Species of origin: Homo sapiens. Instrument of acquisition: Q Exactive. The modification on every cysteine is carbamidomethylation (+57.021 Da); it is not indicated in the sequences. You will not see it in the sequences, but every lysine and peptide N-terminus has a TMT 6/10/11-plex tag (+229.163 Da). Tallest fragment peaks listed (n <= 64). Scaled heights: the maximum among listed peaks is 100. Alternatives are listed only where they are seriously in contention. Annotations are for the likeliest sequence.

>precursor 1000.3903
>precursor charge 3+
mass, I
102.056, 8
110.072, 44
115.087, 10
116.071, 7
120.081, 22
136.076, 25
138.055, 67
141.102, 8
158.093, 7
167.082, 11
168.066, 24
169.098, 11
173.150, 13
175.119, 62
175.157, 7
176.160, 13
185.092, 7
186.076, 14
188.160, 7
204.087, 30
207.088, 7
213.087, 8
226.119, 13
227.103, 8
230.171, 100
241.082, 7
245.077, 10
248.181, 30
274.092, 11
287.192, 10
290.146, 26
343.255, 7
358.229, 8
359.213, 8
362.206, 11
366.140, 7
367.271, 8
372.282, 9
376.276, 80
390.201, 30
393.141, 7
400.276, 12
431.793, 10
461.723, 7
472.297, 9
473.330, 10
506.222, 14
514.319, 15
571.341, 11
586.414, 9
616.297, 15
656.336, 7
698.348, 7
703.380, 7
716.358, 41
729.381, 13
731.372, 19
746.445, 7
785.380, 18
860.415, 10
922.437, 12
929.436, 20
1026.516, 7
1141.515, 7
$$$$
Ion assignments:
* 175.119 = y1
* 290.146 = y2
* 506.222 = y4
* 716.358 = y6
* 287.192 = b1
* 400.276 = b2
* 514.319 = b3
* 571.341 = b4
* 731.372 = b5
* 860.415 = b6
* 158.093 = y1-NH3
* 698.348 = y6-H2O
* 785.380 = y7-H3PO4
* 922.437 = y8-H3PO4
* 461.723 = y8-H3PO4^2+
* 929.436 = b7-H3PO4
* 1141.515 = b9-H3PO4
* 372.282 = a2
* 703.380 = a5
* 102.056 = E immonium
* 110.072 = H immonium
* 120.081 = F immonium
* 136.076 = Y immonium
* 230.171 = whole tag
Leading candidate: GLNGCES(+79.97)PDADDYFEHS(+79.97)PLSEDR - probable, 95%
Elemental formula: C116[13C]4H178N31[15N]O52P2S; Monoisotopic mass: 2998.1568 Da; Intensity explained: 47%; Order taken from the database: S7-S17, P18-L19, S20-E21